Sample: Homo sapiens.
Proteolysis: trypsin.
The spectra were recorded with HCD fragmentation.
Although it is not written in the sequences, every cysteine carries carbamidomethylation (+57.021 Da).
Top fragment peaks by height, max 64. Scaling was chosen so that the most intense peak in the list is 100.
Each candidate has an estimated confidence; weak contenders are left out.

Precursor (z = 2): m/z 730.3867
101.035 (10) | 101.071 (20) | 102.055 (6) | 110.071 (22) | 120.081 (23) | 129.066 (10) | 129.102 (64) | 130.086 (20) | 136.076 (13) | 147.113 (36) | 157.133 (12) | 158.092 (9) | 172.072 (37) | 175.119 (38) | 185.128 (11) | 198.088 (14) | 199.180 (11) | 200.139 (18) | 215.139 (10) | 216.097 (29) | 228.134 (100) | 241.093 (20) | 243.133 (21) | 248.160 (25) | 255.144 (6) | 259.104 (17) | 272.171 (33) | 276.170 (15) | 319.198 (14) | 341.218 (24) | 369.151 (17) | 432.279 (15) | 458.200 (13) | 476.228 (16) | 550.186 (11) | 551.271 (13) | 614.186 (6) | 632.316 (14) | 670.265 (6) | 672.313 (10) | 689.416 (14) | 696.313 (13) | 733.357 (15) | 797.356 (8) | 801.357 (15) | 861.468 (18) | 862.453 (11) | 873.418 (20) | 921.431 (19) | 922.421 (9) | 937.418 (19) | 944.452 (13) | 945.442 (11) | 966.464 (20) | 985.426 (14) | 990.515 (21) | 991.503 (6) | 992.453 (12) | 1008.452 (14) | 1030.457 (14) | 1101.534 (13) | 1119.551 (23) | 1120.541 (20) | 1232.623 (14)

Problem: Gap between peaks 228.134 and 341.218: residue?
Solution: Delta = 113.084; match: leucine or isoleucine (L/I) (residue mass 113.084).

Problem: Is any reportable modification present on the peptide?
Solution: Yes, it bears carbamylation on the N-terminus.

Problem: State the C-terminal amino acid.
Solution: K = lysine.

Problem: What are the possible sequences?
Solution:
1) [Carbamyl]-AIIEEGDKEIATK | confident, 99%

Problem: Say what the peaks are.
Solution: 147.11 [y1], 248.16 [y2], 319.20 [y3], 432.28 [y4], 689.42 [y6], 861.47 [y8], 990.52 [y9], 1119.55 [y10], 228.13 [b2], 341.22 [b3], 129.10 [y1-H2O], 130.09 [y1-NH3], 1101.53 [y10-H2O], 551.27 [y10-H2O++], 200.14 [a2], 102.06 [imm E]

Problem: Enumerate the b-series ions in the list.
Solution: b2 and b3.